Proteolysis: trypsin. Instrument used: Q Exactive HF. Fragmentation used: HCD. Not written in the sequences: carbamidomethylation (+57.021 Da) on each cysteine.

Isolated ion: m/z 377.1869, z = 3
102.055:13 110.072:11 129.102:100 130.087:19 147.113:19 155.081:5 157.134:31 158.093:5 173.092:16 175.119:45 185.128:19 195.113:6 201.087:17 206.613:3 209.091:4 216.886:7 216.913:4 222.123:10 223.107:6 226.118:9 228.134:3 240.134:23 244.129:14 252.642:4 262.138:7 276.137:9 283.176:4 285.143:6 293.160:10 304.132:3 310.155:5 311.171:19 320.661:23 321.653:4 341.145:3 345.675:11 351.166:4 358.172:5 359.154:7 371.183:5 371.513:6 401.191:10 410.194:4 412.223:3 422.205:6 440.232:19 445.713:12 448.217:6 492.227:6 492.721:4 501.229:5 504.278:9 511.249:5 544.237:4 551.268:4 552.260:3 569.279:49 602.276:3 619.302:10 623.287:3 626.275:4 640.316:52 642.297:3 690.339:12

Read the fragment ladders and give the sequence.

The precursor at m/z 377.1869, charge 3+, has a neutral mass of 1128.539 Da.

y ions read from the C-terminal end; the starting point is water plus a proton (19.018):
y1 147.113: +128.095 = K
y2 262.138: +115.025 = D
y4 504.278: +242.140 = a gap that fits E + L/I, or K + N (order open)
y5 619.302: +115.024 = D
y6 690.339: +71.037 = A
Whole peptide (MH+) minus the last y ion: 439.21 = a gap of unknown composition

Take a proton (1.007) as the start and read the b series from the N-terminus:
b ion 240.134: +239.127 = a gap of unknown composition
b ion 311.171: +71.037 = A
b ion 511.249: +200.078 = a gap that fits A + E (order open)
b ion 626.275: +115.026 = D

Joining the ladders at b 311.171 and y 690.339: 129.04 = E

That gives {239.127}AEAD{242.140}DK; these steps do not settle the rest.

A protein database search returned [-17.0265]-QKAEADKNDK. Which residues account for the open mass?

The gap of 239.127 is [-17.0265]-QK, calculated 239.127.
The gap of 242.140 is KN, calculated 242.138.
Total: 1128.541 Da calculated, 1128.539 Da from the precursor.

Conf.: confident
Annotated peaks: 129.10: y(1)-18; 240.13: b(2); 147.11: y(1); 130.09: y(1)-17; 311.17: b(3); 244.13: y(2)-18; 102.06: immonium E; 690.34: y(6); 445.71: y(8)^2; 345.68: y(6)^2; 619.30: y(5); 293.16: b(3)-18; 401.19: y(7)-18^2; 222.12: b(2)-18; 504.28: y(4); 359.15: y(3)-17; 262.14: y(2); 492.23: b(9)^2; 422.21: b(4)-18; 223.11: b(2)-17; 371.51: p-17^3; 511.25: b(5); 371.18: p-18^3; 310.16: y(5)^2; 358.17: y(3)-18; 626.28: b(6); 283.18: a(3); 252.64: y(4)^2; 410.19: y(7)^2; 602.28: y(5)-17